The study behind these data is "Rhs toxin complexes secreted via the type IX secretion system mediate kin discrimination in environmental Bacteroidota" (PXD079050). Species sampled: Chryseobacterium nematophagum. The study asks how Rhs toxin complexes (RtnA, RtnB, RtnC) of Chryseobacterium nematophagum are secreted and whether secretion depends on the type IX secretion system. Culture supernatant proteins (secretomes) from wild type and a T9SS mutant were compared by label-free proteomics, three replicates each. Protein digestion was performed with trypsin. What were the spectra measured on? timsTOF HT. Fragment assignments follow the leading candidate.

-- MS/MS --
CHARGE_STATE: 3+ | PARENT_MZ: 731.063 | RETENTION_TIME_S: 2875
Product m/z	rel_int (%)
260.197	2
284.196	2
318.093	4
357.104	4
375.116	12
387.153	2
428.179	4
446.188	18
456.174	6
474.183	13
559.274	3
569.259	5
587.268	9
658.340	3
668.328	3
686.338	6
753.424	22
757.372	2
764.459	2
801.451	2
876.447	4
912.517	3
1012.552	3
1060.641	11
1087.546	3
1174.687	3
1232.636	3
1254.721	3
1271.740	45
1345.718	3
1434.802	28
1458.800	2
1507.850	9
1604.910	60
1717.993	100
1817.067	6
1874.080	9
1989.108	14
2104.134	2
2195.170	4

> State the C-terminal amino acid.
Lysine, written K.

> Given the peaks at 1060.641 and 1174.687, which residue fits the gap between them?
The difference is 114.046, which corresponds to asparagine (N), residue mass 114.043.

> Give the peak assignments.
y2 +IK at 260.197, y6 at 764.459, y9 +PAK at 1060.641, y10 +N at 1174.687, y11 +P at 1271.740, y12 +Y at 1434.802, y13^2+ +A at 753.424, y14 +V at 1604.910, y15 +L at 1717.993, y16 +V at 1817.067, y17 +G at 1874.080, y18 +D at 1989.108, y19 +D at 2104.134, b3 +SDD at 318.093, b4 +G at 375.116, b5 +V at 474.183, b6 +L at 587.268, b7 +V at 686.338, b8 +A at 757.372, y11-17 at 1254.721, b4-18 at 357.104, b5-18 at 456.174, b6-18 at 569.259, b7-18 at 668.328, a5 at 446.188, a6 at 559.274, a7 at 658.340, internal LVA at 284.196, internal DDGV at 387.153

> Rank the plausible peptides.
1) SDDGVLVAYPNPAKDYLIIK: 99%

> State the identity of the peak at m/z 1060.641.
What appears at m/z 1060.641 is y9, namely the last 9 residues (PAKDYLIIK), charge 1+.

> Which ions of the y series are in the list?
y2, y6, y9, y10, y11, y12, y13, y14, y15, y16, y17, y18 and y19.

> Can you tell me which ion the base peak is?
m/z 1717.993 = y15; the last 15 residues (LVAYPNPAKDYLIIK), charge 1+.

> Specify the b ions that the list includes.
b3, b4, b5, b6, b7 and b8.